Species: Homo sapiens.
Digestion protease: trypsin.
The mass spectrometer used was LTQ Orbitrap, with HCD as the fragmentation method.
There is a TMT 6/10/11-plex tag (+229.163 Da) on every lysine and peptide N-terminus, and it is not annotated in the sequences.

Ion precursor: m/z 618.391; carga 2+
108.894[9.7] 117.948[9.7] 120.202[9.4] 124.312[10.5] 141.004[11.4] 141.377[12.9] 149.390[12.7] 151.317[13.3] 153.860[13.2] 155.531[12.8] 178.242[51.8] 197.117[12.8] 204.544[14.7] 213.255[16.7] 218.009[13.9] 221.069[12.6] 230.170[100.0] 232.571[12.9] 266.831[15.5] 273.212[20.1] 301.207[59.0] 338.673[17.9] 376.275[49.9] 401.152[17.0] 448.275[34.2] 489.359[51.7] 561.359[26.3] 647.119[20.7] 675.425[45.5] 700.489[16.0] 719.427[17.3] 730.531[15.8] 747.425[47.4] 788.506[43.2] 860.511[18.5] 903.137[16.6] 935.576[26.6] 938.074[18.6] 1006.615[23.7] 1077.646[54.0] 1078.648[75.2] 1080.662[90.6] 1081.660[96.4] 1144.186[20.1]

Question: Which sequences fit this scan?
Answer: AFLGELK
Confidence in the match: 0.99

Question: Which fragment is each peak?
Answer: 230.170 [tag ion], 273.212 [a1], 301.207 [b1], 376.275 [y1], 448.275 [b2], 489.359 [y2], 561.359 [b3], 675.425 [y4], 719.427 [a5], 747.425 [b5], 788.506 [y5], 860.511 [b6], 935.576 [y6]

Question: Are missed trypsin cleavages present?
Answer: Zero.

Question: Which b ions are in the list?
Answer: b1, b2, b3, b5 and b6.